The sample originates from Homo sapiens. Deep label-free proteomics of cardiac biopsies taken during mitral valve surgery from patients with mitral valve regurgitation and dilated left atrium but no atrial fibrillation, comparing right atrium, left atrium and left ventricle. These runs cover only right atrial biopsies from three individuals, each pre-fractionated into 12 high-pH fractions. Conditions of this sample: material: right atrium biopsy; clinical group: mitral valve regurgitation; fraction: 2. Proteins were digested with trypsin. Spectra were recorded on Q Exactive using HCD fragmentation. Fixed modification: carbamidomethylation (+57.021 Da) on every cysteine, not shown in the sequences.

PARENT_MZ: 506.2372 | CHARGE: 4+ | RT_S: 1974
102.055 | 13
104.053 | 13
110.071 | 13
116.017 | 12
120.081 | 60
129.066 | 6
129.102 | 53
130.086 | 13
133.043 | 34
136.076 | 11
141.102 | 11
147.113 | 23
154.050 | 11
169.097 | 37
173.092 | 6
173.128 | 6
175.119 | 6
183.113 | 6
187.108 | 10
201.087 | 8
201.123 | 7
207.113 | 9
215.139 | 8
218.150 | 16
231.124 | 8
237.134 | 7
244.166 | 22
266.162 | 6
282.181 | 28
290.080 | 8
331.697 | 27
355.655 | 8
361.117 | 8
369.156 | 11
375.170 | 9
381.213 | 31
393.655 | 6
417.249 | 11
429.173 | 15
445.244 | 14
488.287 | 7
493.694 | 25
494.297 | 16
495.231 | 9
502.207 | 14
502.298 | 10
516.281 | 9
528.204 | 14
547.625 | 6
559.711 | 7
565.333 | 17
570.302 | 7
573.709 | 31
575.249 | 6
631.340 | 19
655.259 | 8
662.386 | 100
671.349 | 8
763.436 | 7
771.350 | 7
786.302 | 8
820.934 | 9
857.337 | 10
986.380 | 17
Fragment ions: 102.055 imm E, 104.053 imm M, 110.071 imm H, 129.102 y1-H2O, 130.086 y1-NH3, 133.043 imm C(cam), 136.076 imm Y, 141.102 internal PA-CO, 147.113 y1, 169.097 internal PA, 173.092 internal AE-CO, 201.087 internal AE, 201.123 y2-NH3, 215.139 internal LT, 218.150 y2, 266.162 b2, 282.181 internal PAI, 290.080 internal EC, 331.697 y6²⁺, 361.117 internal AEC, 375.170 internal CLT, 381.213 y3, 393.655 b6²⁺, 429.173 b7²⁺, 445.244 internal PAIY, 493.694 b8²⁺, 494.297 y4, 495.231 b4, 516.281 internal PAIYA, 565.333 y5, 573.709 b9²⁺, 655.259 b5, 662.386 y6, 763.436 y7, 786.302 b6, 857.337 b7, 986.380 b8
Possible peptides:
1) KHNN(deam)CMAECLTPAIYAK	about even, 55%
2) KHN(deam)NCMAECLTPAIYAK	about even, 40%
Same sequence; the site is what is uncertain.
Organism: Homo sapiens | Observed mass: 2020.920 Da